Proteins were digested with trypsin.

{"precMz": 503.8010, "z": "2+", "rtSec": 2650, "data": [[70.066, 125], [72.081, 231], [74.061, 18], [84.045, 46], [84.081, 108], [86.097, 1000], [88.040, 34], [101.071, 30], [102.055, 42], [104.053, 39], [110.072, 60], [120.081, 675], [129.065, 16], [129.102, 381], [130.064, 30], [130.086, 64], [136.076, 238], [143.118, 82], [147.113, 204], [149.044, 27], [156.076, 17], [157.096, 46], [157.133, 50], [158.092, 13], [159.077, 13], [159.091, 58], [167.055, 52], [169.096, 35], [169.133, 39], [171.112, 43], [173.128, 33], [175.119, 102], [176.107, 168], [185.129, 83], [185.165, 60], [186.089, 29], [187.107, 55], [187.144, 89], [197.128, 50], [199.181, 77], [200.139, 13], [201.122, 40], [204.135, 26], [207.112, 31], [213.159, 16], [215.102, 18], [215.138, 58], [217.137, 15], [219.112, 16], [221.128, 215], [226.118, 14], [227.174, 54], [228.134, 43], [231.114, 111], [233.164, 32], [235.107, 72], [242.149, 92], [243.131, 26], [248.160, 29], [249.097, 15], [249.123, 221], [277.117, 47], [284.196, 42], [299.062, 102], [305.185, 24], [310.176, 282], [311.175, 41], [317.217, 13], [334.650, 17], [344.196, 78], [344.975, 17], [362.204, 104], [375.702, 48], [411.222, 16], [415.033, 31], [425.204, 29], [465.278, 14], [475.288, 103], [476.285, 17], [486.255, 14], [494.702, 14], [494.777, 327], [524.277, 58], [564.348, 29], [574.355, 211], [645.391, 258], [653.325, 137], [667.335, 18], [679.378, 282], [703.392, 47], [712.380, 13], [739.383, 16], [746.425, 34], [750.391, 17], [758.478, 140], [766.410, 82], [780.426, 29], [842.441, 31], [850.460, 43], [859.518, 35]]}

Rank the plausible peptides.
FTIAVINTK
Posterior probability: 0.99

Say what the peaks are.
72.081: imm(V) | 74.061: imm(T) | 84.081: imm(K-NH3) | 86.097: imm(L/I) | 120.081: imm(F) | 129.102: y1-H2O | 130.086: y1-NH3 | 143.118: int AV-CO | 147.113: y1 | 157.133: int IA-CO | 171.112: int AV | 185.129: int IA | 185.165: int VI-CO | 187.144: int TI-CO | 197.128: int TI-H2O | 200.139: int IN-CO | 213.159: int VI | 215.138: int TI | 221.128: a2 | 228.134: int IN | 231.114: b2-H2O | 248.160: y2 | 249.123: b2 | 284.196: int IAV | 344.196: b3-H2O | 362.204: b3 | 475.288: y4 | 574.355: y5 | 645.391: b6 | 758.478: y7 | 859.518: y8

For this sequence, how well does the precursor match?
That is an error of +1.6 ppm, since the calculated m/z is 503.8002.

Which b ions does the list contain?
b2, b3 and b6.

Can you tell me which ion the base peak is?
The annotation at m/z 86.097 is imm(L/I), which stands for the immonium ion of leucine or isoleucine.